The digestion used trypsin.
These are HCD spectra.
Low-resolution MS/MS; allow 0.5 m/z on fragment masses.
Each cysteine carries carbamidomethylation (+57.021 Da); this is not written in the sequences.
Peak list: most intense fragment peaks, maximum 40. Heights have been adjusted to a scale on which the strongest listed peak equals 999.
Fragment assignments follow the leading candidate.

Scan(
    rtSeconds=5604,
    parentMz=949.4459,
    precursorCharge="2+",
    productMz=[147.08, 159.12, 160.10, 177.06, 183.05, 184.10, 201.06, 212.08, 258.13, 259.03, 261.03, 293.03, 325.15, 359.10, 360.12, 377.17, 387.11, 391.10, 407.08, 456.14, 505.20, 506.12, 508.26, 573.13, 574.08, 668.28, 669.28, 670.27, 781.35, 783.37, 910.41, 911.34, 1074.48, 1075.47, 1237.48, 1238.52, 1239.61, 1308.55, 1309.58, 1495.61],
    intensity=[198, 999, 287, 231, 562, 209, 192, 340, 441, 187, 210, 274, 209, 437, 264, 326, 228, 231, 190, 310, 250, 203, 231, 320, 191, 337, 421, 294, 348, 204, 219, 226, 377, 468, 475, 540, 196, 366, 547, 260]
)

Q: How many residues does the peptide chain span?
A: It has 15 residues.

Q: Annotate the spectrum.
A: y1 +K (147.08), y3 +FL (407.08), y4 +T (508.26), y5 +C (668.28), y6 +I (781.35), y7 +E (910.41), y7²⁺ (456.14), b2 +EA (201.06), b3 +G (258.13), b2-H2O (183.05), b4-H2O (387.11), b5-H2O (573.13), a4 (377.17), imm(W) (159.12)

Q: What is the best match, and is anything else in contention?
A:
* EAGFWAYYEICTFLK [almost certain]